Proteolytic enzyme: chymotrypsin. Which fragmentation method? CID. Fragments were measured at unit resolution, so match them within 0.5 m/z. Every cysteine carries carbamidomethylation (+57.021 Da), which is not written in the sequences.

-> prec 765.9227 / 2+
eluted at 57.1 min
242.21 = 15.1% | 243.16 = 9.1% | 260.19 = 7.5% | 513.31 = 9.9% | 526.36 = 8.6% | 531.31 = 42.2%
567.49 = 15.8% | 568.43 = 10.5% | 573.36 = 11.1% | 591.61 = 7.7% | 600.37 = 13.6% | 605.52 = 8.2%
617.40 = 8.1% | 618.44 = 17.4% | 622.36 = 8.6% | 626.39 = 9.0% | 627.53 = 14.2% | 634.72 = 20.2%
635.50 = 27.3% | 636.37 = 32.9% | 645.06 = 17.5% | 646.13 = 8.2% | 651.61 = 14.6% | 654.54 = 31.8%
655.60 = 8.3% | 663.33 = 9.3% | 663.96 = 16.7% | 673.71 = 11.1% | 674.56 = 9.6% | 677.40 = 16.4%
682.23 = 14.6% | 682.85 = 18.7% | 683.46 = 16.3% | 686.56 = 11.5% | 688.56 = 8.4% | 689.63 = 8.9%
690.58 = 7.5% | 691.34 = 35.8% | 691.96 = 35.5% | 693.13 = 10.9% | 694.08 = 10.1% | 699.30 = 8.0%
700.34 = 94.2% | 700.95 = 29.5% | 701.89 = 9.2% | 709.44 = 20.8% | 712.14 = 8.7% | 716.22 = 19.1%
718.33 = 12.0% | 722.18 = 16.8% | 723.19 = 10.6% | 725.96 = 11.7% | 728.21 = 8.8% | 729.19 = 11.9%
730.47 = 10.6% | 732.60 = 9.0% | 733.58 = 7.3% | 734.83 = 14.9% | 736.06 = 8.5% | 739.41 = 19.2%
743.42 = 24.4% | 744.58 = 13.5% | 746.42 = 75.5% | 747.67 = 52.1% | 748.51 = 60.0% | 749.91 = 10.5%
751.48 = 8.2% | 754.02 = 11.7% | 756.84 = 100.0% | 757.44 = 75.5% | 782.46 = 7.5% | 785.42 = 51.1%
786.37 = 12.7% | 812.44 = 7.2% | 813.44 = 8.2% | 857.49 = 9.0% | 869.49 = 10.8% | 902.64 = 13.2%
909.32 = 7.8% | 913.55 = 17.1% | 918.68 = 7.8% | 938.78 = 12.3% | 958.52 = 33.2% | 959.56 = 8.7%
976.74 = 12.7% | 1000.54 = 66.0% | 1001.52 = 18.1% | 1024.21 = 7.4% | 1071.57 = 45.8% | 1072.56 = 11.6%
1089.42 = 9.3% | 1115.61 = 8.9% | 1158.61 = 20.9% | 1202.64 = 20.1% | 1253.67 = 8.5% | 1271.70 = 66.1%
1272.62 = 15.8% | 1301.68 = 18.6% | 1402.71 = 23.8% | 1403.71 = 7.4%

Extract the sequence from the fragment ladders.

A neutral mass of 1529.831 Da follows from the precursor at m/z 765.9227 with charge 2+.

Start at 19.018 (water plus a proton) and follow the y series from the C-terminus:
y2 260.19: +241.17 = possibly K/Q + L/I (order not shown)
y? 573.36: +313.17 = a gap, not read here
y? 785.42: +212.06 = possibly D + P, or L/I + V (order not shown)
y? 913.55: +128.13 = K/Q
y? 1000.54: +86.99 = S
y? 1115.61: +115.07 = D
y? 1202.64: +87.03 = S
y? 1301.68: +99.04 = V
y? 1402.71: +101.03 = T
Intact peptide (MH+) less the final y ion: 128.13 = K/Q

b series | from N-terminus | start H+ (1.007):
b? 531.31: +530.30 = a gap, not read here
b? 618.44: +87.13 = S
b? 746.42: +127.98 = K/Q
b? 958.52: +212.10 = possibly D + P, or L/I + V (order not shown)
b? 1071.57: +113.05 = L/I
b? 1158.61: +87.04 = S
b? 1271.70: +113.09 = L/I
Last b -> MH+ - H2O (whole peptide): 241.13 = possibly K/Q + L/I (order not shown)

Result: (K/Q)TVSDS(K/Q)<gap 212.10>LSL<gap 241.17>, incomplete where a mass is shown. Each L may be isoleucine.

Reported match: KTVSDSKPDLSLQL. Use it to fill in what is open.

Gap 212.10 -> PD (212.080)
Gap 241.17 -> QL (241.143)
The whole peptide comes to 1529.830 Da, against 1529.831 measured.

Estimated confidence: 0.99
Ion assignments:
m/z 260.19: y2
m/z 573.36: y5
m/z 785.42: y7
m/z 913.55: y8
m/z 1000.54: y9
m/z 1115.61: y10
m/z 1202.64: y11
m/z 1301.68: y12
m/z 651.61: y12++
m/z 1402.71: y13
m/z 531.31: b5
m/z 618.44: b6
m/z 746.42: b7
m/z 958.52: b9
m/z 1071.57: b10
m/z 1158.61: b11
m/z 1271.70: b12
m/z 636.37: b12++
m/z 700.34: b13++
m/z 513.31: b5-H2O
m/z 600.37: b6-H2O
m/z 1253.67: b12-H2O
m/z 756.84: precursor-H2O++
m/z 786.37: y7 isotope
m/z 959.56: b9 isotope
m/z 1001.52: y9 isotope
m/z 1072.56: b10 isotope
m/z 1272.62: b12 isotope
m/z 1403.71: y13 isotope